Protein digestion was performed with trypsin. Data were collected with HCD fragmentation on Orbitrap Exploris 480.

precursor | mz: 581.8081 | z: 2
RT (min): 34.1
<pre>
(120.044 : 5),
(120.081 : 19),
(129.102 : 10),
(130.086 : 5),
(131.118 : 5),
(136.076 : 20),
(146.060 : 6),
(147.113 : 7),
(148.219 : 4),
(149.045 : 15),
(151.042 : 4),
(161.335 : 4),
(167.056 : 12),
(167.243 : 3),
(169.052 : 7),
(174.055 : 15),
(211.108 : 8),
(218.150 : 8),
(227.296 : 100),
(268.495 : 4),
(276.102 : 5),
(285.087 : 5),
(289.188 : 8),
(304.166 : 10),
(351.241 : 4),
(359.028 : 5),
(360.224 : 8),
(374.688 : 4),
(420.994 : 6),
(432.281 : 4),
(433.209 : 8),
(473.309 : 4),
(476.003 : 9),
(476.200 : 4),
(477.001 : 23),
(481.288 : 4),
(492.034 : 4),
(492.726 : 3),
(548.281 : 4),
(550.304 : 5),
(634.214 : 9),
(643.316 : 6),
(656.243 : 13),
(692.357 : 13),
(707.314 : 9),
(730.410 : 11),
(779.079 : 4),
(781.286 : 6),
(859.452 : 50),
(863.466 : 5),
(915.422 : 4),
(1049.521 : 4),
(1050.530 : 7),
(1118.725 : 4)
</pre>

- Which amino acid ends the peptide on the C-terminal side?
  K (lysine).

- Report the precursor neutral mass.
  The value is 1161.602 Da, the product of (m/z − 1.00728) and 2.

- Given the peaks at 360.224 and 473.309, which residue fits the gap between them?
  A difference of 113.085 is observed; it matches leucine or isoleucine (L/I), residue mass 113.084.

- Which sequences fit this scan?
  LW[+3.9949]EEQLAAAK (0.90)

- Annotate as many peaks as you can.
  [(859.452, "y8"), (730.410, "y7"), (129.102, "y1-H2O"), (304.166, "b2"), (218.150, "y2"), (289.188, "y3"), (360.224, "y4"), (433.209, "b3"), (147.113, "y1"), (130.086, "y1-NH3"), (473.309, "y5"), (1049.521, "y9")]

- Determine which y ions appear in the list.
  y1, y2, y3, y4, y5, y7, y8 and y9.

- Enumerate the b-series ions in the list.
  b2 and b3.

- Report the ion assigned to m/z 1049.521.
  Peak at m/z 1049.521, assigned y9: the last 9 residues (WEEQLAAAK), charge 1+.

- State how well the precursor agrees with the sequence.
  The calculated m/z is 581.8088, so the error is -1.2 ppm.